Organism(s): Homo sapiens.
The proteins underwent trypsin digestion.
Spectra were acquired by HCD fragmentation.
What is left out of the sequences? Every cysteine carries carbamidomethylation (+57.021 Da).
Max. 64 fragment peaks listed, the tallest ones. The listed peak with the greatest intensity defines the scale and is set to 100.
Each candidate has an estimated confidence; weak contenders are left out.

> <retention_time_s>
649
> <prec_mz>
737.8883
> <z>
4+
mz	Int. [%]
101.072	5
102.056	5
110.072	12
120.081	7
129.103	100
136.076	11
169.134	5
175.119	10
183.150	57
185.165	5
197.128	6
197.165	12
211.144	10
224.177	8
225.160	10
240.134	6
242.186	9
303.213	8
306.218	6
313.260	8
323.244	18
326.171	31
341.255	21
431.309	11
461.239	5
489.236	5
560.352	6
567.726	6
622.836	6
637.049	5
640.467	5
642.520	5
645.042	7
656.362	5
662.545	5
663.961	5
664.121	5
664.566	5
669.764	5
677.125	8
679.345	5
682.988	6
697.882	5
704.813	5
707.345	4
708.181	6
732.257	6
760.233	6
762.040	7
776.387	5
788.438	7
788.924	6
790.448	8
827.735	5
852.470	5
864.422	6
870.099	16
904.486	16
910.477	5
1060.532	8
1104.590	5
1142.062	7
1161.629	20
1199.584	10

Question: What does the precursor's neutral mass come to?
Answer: By the relation M = (m/z − 1.00728) × 4, M is 2947.524 Da.

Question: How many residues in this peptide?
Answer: It contains 26 residues.

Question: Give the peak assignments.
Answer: immonium E (102.06), y1-18 (129.10), immonium Y (136.08), b4-17(2+) (211.14), b2-18 (224.18), b2-17 (225.16), b2 (242.19), y2 (303.21), a3 (313.26), b3-18 (323.24), PLD internal (326.17), b3 (341.26), y3 (431.31), PLDY internal (489.24), y4 (560.35), y19(3+) (707.35), y14(2+) (788.44), y6 (790.45), y15(2+) (852.47), y23(3+) (870.10), y7 (904.49), y19(2+) (1060.53), y9 (1104.59), y20(2+) (1142.06), y10 (1161.63), y21(2+) (1199.58)

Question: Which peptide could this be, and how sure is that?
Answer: KLVPLDYGEDDKNATKGTVNTEEKRK (very high, 99%)

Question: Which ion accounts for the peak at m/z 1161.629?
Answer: m/z 1161.629 = y10; the last 10 residues (GTVNTEEKRK), charge 1+.

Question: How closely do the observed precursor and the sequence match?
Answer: m/z calculated: 737.8885. Resulting error: -0.3 ppm.

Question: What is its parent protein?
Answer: RNA-binding protein 25 (RBM25, P49756), residues 711 to 736.

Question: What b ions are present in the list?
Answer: b2 and b3.